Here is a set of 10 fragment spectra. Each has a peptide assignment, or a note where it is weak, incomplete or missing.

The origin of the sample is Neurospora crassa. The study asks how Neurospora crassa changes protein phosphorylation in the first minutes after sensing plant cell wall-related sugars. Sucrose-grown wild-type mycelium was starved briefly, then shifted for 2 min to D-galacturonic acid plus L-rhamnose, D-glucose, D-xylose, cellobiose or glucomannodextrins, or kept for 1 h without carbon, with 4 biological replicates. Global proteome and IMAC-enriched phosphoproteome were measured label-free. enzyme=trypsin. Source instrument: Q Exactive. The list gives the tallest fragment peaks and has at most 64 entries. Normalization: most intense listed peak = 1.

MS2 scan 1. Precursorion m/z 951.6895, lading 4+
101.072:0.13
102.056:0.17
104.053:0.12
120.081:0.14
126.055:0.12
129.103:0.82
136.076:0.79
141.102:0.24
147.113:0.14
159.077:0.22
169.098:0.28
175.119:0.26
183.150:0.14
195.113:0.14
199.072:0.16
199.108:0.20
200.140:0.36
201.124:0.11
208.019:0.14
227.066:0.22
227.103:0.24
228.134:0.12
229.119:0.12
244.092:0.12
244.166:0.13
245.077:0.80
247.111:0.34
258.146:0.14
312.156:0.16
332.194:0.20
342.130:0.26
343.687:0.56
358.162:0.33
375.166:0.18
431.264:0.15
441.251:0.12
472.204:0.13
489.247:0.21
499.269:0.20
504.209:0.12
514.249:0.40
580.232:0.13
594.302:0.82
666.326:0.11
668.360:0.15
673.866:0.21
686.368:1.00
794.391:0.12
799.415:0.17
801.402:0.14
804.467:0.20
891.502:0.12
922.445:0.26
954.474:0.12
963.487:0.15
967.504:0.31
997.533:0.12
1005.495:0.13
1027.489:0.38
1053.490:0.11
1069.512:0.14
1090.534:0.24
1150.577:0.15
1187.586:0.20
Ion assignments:
| m/z | ion |
|---|---|
| 147.113 | y1 |
| 332.194 | y3 |
| 431.264 | y4 |
| 804.467 | y7 |
| 891.502 | y8 |
| 159.077 | b2 |
| 258.146 | b3 |
| 129.103 | y1-H2O |
| 200.140 | y2-H2O |
| 201.124 | y2-NH3 |
| 101.072 | imm. Q |
| 102.056 | imm. E |
| 104.053 | imm. M |
| 136.076 | imm. Y |
Likeliest peptide: SAVPPPMTAAQQMPPPQS(ph)PEM(ox)ASGAVEESPLYVNAK - 0.25; else SAVPPPM(ox)TAAQQMPPPQS(ph)PEMASGAVEESPLYVNAK - 0.10; else SAVPPPMTAAQQM(ox)PPPQS(ph)PEMASGAVEESPLYVNAK - 0.10; else SAVPPPMT(ph)AAQQMPPPQSPEM(ox)ASGAVEESPLYVNAK - 0.10

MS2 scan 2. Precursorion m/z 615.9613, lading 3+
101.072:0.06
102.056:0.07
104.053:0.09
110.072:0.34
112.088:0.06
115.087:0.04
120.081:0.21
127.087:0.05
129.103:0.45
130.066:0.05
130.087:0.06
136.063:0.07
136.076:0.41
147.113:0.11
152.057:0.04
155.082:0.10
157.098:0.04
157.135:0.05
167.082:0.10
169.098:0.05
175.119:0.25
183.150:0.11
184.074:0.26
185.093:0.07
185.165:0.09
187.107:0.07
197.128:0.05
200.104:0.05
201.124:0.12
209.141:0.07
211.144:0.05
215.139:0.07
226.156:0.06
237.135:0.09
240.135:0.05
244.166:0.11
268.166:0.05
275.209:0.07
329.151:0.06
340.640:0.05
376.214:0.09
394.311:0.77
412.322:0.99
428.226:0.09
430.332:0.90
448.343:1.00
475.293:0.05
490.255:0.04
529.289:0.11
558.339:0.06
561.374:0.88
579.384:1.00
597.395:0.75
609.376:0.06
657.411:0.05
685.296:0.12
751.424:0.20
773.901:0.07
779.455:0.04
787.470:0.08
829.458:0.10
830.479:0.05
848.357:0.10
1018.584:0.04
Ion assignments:
| m/z | ion |
|---|---|
| 147.113 | y1 |
| 275.209 | y2 |
| 475.293 | y4 |
| 787.470 | y7 |
| 237.135 | b2 |
| 129.103 | y1-H2O |
| 130.087 | y1-NH3 |
| 685.296 | b6-H2O |
| 209.141 | a2 |
| 101.072 | imm. Q |
| 102.056 | imm. E |
| 110.072 | imm. H |
| 136.076 | imm. Y |
Likeliest peptide: HVSYSEY(ph)LAQLAEKK - 0.75; else HVSYS(ph)EYLAQLAEKK - 0.05; else HVS(ph)YSEYLAQLAEKK - 0.05
Organism: Neurospora crassa

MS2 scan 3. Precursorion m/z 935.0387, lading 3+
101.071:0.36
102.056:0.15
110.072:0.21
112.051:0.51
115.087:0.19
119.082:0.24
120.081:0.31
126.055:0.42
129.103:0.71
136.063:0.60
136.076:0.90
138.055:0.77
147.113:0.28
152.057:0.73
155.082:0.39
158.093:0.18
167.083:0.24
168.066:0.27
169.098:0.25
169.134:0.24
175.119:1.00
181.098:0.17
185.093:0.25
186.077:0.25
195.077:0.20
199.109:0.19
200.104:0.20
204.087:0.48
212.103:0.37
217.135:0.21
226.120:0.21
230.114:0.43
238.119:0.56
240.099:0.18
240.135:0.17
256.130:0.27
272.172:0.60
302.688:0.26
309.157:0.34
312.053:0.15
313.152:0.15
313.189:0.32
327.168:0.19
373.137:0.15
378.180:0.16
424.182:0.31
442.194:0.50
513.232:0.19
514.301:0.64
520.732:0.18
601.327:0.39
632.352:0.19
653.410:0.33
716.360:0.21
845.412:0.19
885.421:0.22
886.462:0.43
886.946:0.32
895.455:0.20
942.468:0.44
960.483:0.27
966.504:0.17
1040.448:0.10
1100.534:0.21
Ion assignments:
| m/z | ion |
|---|---|
| 175.119 | y1 |
| 514.301 | y4 |
| 601.327 | y5 |
| 716.360 | y6 |
| 960.483 | y8 |
| 230.114 | b2 |
| 158.093 | y1-NH3 |
| 845.412 | y7-H2O |
| 942.468 | y8-H2O |
| 1100.534 | y10-H3PO4 |
| 212.103 | b2-H2O |
| 313.152 | b3-H2O |
| 442.194 | b4-H2O |
| 513.232 | b5-H2O |
| 238.119 | int. PGT-H2O |
| 256.130 | int. PGT |
| 327.168 | int. PGTA |
| 101.071 | imm. Q |
| 102.056 | imm. E |
| 120.081 | imm. F |
| 136.076 | imm. Y |
Likeliest peptide: TQTEATSDS(ph)YPGTADAS(ph)PFDSPLER - 0.20; else TQTEATSDSYPGT(ph)ADAS(ph)PFDSPLER - 0.15; else TQT(ph)EATSDSYPGTADAS(ph)PFDSPLER - 0.10; else TQTEATSDSYPGTADAS(ph)PFDS(ph)PLER - 0.10

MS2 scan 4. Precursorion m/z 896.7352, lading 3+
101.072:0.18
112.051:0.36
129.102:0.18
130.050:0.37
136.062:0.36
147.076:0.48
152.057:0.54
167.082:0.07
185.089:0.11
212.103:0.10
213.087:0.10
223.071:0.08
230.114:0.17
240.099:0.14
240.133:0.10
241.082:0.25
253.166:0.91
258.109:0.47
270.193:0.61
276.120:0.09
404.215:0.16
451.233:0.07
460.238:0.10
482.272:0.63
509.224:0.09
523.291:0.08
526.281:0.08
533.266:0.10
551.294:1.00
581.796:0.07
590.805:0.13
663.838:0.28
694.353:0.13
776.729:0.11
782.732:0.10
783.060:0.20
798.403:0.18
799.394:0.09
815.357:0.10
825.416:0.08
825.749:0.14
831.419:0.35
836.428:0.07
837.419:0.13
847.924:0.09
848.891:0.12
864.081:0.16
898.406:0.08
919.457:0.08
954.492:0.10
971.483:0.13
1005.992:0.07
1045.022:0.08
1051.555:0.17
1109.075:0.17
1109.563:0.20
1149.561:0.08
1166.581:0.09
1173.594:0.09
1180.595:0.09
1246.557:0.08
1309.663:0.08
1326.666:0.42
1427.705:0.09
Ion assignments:
| m/z | ion |
|---|---|
| 147.076 | y1 |
| 276.120 | y2 |
| 404.215 | y3 |
| 270.193 | b2 |
| 482.272 | b4 |
| 130.050 | y1-NH3 |
| 258.109 | y2-H2O |
| 798.403 | y7-H3PO4 |
| 954.492 | y8-H3PO4 |
| 1326.666 | y12-H3PO4 |
| 663.838 | y12-H3PO4²⁺ |
| 1427.705 | y13-H3PO4 |
| 971.483 | y18-H3PO4²⁺ |
| 253.166 | b2-NH3 |
| 551.294 | b5-H3PO4 |
| 815.357 | b7-H2O |
| 836.428 | b8-H3PO4 |
| 509.224 | b9-H2O²⁺ |
| 1166.581 | b11-H3PO4 |
| 1246.557 | b11-H2O |
| 847.924 | b16-H3PO4²⁺ |
| 864.081 | prec-H3PO4³⁺ |
| 212.103 | int. TQ-H2O |
| 213.087 | int. PD |
| 230.114 | int. TQ |
| 101.072 | imm. Q |
Likeliest peptide: IRPDS(ph)PSTTQTPSSTRPVS(ph)EKEQ - 0.90
Organism: Neurospora crassa

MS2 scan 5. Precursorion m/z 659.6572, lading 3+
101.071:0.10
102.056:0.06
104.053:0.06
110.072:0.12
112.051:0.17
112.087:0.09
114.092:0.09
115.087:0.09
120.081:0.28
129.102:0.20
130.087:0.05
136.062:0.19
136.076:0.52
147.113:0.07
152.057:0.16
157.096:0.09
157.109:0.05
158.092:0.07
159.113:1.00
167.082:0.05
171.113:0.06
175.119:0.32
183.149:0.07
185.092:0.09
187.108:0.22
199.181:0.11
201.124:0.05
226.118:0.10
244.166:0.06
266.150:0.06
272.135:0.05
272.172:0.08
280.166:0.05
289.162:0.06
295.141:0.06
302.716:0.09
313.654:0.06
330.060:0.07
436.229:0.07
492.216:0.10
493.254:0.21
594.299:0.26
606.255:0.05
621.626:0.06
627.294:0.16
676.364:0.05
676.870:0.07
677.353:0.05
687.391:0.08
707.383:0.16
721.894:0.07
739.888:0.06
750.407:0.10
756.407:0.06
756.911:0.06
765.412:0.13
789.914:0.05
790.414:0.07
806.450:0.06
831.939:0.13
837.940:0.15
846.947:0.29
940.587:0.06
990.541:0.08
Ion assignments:
| m/z | ion |
|---|---|
| 175.119 | y1 |
| 289.162 | y3 |
| 436.229 | y4 |
| 493.254 | y5 |
| 594.299 | y6 |
| 707.383 | y7 |
| 806.450 | y8 |
| 990.541 | y10 |
| 687.391 | y13²⁺ |
| 187.108 | b2 |
| 157.109 | y1-H2O |
| 158.092 | y1-NH3 |
| 272.135 | y3-NH3 |
| 721.894 | y14-H3PO4²⁺ |
| 765.412 | y15-H3PO4²⁺ |
| 846.947 | y16-H3PO4²⁺ |
| 159.113 | a2 |
| 157.096 | int. PS-CO |
| 167.082 | int. PS-H2O |
| 185.092 | int. PS |
| 226.118 | int. QP |
| 101.071 | imm. Q |
| 112.087 | imm. R-NH3 |
| 120.081 | imm. F |
| 136.076 | imm. Y |
Likeliest peptide: SVYSS(ph)VRQPSVLTGFGGR - 0.85; else SVYS(ph)SVRQPSVLTGFGGR - 0.10
Organism: Neurospora crassa

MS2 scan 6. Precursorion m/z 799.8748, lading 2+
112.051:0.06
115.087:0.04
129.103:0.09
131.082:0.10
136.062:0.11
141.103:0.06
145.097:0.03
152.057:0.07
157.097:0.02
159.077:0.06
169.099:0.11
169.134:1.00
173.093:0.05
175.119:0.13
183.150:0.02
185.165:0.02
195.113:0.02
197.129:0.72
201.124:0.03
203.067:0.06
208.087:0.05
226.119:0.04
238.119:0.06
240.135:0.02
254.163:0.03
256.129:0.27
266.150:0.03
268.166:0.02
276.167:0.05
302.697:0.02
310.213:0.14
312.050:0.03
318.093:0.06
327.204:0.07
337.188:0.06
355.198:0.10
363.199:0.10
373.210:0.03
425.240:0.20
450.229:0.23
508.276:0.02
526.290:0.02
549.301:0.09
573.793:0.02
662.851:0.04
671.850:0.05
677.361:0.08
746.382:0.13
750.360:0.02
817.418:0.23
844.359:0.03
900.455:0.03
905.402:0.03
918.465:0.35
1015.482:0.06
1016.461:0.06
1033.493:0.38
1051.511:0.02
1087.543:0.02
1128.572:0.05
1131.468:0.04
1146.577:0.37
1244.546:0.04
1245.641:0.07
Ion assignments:
| m/z | ion |
|---|---|
| 175.119 | y1 |
| 276.167 | y2 |
| 363.199 | y3 |
| 450.229 | y4 |
| 549.301 | y5 |
| 677.361 | y6 |
| 844.359 | y7 |
| 1131.468 | y10 |
| 1244.546 | y11 |
| 159.077 | b2 |
| 256.129 | b3 |
| 355.198 | b4 |
| 746.382 | y7-H3PO4 |
| 817.418 | y8-H3PO4 |
| 918.465 | y9-H3PO4 |
| 1033.493 | y10-H3PO4 |
| 1146.577 | y11-H3PO4 |
| 573.793 | y11-H3PO4²⁺ |
| 1245.641 | y12-H3PO4 |
| 671.850 | y13-H3PO4²⁺ |
| 238.119 | b3-H2O |
| 337.188 | b4-H2O |
| 131.082 | a2 |
| 327.204 | a4 |
| 141.103 | int. AP-CO |
| 145.097 | int. TA-CO |
| 169.099 | int. AP |
| 169.134 | int. PV-CO |
| 173.093 | int. TA |
| 197.129 | int. PV |
| 268.166 | int. APV |
| 310.213 | int. PVL |
| 425.240 | int. PVLD |
| 526.290 | int. PVLDT |
Likeliest peptide: SAPVLDTAS(ph)QVSSTR - 0.99
Organism: Neurospora crassa

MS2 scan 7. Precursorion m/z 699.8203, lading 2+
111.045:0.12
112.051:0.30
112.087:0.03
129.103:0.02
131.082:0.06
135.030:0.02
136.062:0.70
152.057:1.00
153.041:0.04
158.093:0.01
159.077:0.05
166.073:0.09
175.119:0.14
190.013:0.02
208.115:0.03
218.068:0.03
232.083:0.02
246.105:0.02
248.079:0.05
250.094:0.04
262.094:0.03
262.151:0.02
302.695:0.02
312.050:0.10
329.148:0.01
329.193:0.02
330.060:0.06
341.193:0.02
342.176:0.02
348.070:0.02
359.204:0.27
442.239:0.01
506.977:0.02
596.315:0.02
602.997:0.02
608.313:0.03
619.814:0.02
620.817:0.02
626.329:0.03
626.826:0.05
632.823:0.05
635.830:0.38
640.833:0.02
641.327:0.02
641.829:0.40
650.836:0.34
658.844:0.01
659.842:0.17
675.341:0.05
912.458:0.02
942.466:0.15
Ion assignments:
| m/z | ion |
|---|---|
| 175.119 | y1 |
| 262.151 | y2 |
| 359.204 | y3 |
| 159.077 | b2 |
| 675.341 | b7 |
| 158.093 | y1-NH3 |
| 341.193 | y3-H2O |
| 342.176 | y3-NH3 |
| 442.239 | y4-H3PO4 |
| 626.329 | y6-H3PO4 |
| 329.148 | b4-H2O |
| 942.466 | b10-H3PO4 |
| 131.082 | a2 |
| 650.836 | prec-H3PO4²⁺ |
| 329.193 | int. TAR |
| 112.087 | imm. R-NH3 |
Likeliest peptide: SASTTARPST(ph)PSR - 0.90; else SASTTARPS(ph)TPSR - 0.05
Organism: Neurospora crassa

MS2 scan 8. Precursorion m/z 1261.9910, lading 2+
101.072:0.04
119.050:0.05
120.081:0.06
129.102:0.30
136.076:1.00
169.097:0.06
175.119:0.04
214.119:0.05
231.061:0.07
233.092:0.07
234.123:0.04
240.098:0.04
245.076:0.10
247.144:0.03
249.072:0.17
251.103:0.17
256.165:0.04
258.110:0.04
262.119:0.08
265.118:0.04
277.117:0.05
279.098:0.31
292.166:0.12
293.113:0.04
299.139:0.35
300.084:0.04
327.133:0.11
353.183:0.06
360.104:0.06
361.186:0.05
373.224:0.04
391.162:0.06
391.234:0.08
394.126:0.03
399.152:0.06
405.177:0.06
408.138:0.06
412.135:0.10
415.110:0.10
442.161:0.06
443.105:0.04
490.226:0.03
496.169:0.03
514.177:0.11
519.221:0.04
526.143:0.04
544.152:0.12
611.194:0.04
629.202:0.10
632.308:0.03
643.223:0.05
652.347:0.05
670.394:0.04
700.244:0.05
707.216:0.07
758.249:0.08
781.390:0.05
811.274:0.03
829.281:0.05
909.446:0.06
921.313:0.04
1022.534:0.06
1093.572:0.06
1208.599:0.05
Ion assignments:
| m/z | ion |
|---|---|
| 249.072 | y2 |
| 412.135 | y3 |
| 292.166 | b2 |
| 391.234 | b3 |
| 652.347 | b5 |
| 781.390 | b6 |
| 909.446 | b7 |
| 1022.534 | b8 |
| 1093.572 | b9 |
| 1208.599 | b10 |
| 231.061 | y2-H2O |
| 394.126 | y3-H2O |
| 373.224 | b3-H2O |
| 360.104 | int. DDE |
| 361.186 | int. VNF |
| 391.162 | int. NFE |
| 405.177 | int. FEQ |
| 408.138 | int. DEY |
| 442.161 | int. YYD |
| 519.221 | int. NFEQ |
| 101.072 | imm. Q |
| 120.081 | imm. F |
| 136.076 | imm. Y |
Likeliest peptide: YKVNFEQLADVS(ph)DDDEYYDD - 0.90; else YKVNFEQLADVSDDDEY(ph)YDD - 0.05
Organism: Neurospora crassa

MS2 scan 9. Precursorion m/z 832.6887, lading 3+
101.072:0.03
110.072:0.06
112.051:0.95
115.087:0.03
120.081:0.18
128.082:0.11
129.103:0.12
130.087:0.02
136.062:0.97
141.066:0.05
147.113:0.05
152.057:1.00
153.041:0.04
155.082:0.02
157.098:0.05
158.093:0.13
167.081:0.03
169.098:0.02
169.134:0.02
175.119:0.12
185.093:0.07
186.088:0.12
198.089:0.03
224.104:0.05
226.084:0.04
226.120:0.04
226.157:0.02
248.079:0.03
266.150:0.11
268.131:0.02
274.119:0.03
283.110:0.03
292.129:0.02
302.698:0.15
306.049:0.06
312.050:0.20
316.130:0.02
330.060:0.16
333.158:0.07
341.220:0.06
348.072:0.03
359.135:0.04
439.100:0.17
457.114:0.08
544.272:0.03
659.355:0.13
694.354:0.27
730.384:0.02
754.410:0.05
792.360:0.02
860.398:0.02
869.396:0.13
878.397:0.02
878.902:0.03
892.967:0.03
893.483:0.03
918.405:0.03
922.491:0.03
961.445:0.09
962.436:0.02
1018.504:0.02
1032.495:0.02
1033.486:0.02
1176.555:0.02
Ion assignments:
| m/z | ion |
|---|---|
| 175.119 | y1 |
| 659.355 | y7 |
| 730.384 | y8 |
| 1032.495 | y12 |
| 1176.555 | y14 |
| 918.405 | y21²⁺ |
| 186.088 | b2 |
| 333.158 | b3 |
| 792.360 | y19-H3PO4²⁺ |
| 869.396 | y21-H3PO4²⁺ |
| 961.445 | y23-H3PO4²⁺ |
| 1033.486 | y25-H3PO4²⁺ |
| 316.130 | b3-NH3 |
| 158.093 | a2 |
| 110.072 | imm. H |
| 120.081 | imm. F |
Likeliest peptide: NAFGSPSPGSGS(ph)GHGSASGSAPGSATAR - 0.20; else NAFGSPSPGS(ph)GSGHGSASGSAPGSATAR - 0.20; else NAFGSPSPGSGSGHGSASGS(ph)APGSATAR - 0.20; else NAFGSPSPGSGSGHGS(ph)ASGSAPGSATAR - 0.15

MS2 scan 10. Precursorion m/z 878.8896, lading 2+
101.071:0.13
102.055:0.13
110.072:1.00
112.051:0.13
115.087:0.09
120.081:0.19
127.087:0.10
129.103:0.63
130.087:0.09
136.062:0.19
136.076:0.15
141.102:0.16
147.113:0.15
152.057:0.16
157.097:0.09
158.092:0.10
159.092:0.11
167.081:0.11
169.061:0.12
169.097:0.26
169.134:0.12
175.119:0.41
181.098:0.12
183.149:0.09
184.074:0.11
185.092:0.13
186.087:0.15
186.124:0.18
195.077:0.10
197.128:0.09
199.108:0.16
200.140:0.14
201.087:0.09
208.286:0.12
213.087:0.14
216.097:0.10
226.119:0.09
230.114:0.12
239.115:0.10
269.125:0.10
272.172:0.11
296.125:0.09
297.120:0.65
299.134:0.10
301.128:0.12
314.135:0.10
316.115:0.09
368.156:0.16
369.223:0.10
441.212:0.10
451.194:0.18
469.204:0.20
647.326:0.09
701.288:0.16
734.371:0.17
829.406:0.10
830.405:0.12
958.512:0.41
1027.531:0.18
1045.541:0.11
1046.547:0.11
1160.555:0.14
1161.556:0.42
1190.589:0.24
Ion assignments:
| m/z | ion |
|---|---|
| 175.119 | y1 |
| 647.326 | y5 |
| 958.512 | y8 |
| 469.204 | b4 |
| 158.092 | y1-NH3 |
| 1027.531 | y9-H3PO4 |
| 1190.589 | y10-H3PO4 |
| 213.087 | b2-H2O |
| 314.135 | b3-H2O |
| 451.194 | b4-H2O |
| 701.288 | b6-H3PO4 |
| 102.055 | a1 |
| 441.212 | a4 |
| 110.072 | imm. H |
| 136.076 | imm. Y |
| 159.092 | imm. W |
Likeliest peptide: (ac)-STTHYS(ph)PTLTNAWR - 0.90
Organism: Neurospora crassa